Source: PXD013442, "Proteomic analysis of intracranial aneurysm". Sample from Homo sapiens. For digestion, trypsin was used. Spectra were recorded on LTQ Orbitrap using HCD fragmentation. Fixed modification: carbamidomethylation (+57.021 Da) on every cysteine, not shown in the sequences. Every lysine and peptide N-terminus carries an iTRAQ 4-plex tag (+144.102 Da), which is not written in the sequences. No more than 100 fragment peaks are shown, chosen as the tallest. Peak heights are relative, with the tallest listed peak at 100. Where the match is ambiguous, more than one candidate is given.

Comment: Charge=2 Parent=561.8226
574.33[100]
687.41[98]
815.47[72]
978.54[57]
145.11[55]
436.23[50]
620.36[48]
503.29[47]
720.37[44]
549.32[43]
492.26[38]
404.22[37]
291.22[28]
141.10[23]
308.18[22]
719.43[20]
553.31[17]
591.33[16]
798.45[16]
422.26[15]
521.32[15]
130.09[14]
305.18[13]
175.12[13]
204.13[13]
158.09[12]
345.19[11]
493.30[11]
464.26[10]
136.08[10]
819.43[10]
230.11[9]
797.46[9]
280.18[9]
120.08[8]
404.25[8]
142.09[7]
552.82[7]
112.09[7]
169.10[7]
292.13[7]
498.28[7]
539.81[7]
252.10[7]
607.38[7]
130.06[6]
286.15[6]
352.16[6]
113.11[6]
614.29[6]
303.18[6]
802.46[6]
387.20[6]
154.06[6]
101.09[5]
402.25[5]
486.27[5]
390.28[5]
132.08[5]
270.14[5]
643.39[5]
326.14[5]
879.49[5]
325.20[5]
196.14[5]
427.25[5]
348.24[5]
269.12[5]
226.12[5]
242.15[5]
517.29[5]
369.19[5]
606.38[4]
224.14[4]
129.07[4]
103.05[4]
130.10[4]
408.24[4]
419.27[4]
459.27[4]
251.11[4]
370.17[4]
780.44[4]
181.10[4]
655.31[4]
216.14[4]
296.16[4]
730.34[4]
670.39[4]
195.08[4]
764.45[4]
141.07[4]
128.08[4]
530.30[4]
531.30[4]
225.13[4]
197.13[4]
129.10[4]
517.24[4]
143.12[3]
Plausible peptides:
* YQLAVTQR (99%)
Molecular formula: C47[13C]3H83N14[15N]O14
Intensity explained: 53%
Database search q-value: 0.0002
Measured neutral mass: 1121.631 Da
Stretches of unproven order: none
Fragment matches: imm. R-NH3 112.09, imm. Y 136.08, y1-NH3 158.09, y1 175.12, internal TQ 230.11, internal QL 242.15, a1 280.18, y2-NH3 286.15, y2 303.18, b1 308.18, y3-NH3 387.20, y3 404.22, y7^2 408.24, b2 436.23, y4-NH3 486.27, y4 503.29, a3 521.32, b3-H2O 531.30, b3 549.32, precursor-H2O^2 552.82, precursor-NH3^2 553.31, y5 574.33, b4 620.36, y6-NH3 670.39, y6 687.41, b5 719.43, y7-H2O 797.46, y7-NH3 798.45, b6-H2O 802.46, y7 815.47